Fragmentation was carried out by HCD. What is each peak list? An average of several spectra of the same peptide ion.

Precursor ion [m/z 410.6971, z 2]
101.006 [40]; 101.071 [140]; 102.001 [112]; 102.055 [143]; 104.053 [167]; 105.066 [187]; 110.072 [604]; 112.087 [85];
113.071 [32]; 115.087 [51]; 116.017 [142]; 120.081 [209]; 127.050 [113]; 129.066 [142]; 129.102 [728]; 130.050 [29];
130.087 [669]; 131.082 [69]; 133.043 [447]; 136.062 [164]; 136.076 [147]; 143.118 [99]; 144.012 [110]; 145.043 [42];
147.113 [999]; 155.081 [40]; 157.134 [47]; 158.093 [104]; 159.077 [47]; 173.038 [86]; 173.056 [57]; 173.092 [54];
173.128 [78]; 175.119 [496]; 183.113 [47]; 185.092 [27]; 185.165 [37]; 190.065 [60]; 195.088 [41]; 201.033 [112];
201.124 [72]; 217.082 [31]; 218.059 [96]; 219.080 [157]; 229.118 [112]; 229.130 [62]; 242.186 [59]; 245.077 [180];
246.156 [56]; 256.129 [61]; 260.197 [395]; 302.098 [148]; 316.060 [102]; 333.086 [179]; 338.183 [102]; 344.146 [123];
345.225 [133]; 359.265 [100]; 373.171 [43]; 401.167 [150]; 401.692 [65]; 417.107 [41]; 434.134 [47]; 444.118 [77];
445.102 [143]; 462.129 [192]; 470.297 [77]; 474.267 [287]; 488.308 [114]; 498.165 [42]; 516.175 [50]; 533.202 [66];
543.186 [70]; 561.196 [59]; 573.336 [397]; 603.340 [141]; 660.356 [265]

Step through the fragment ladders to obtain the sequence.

With m/z 410.6971 and charge 2+, the precursor has a neutral mass of 819.380 Da.

y ladder, read from the C-terminal end, beginning with water plus a proton (19.018):
y1 147.113: +128.095 = K
y2 260.197: +113.084 = L/I
y3 359.265: +99.068 = V
y4 488.308: +129.043 = E
y5 603.340: +115.032 = D
y6 660.356: +57.016 = G
Step from the final y ion to the whole peptide (MH+): 160.03 = tentatively C + G, order unknown

Series: b; read from: N-terminus; start: a proton (1.007):
b2 218.059: +217.052 = tentatively C + N, order unknown
b3 333.086: +115.027 = D
b4 462.129: +129.043 = E
b5 561.196: +99.067 = V
From the last b ion to the whole peptide (MH+ - H2O): 241.18 = tentatively K + L/I, order unknown

Result: [160.03]GDEVLK, incomplete where a mass is shown. L = Leu or Ile.

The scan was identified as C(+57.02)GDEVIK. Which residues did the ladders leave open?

The gap of 160.03 is C(+57.02), calculated 160.031.
The peptide's calculated mass is 819.380 Da.

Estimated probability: 99%
Peaks accounted for:
102.055,Imm-E
129.102,y1-H2O
130.087,y1-NH3
133.043,a1
147.113,y1
190.065,a2
218.059,b2
242.186,y2-H2O
260.197,y2
302.098,int GDE
333.086,b3
344.146,int DEV
359.265,y3
401.167,int GDEV
401.692,p-H2O^2
434.134,a4
444.118,b4-H2O
462.129,b4
470.297,y4-H2O
488.308,y4
533.202,a5
543.186,b5-H2O
561.196,b5
603.340,y5
660.356,y6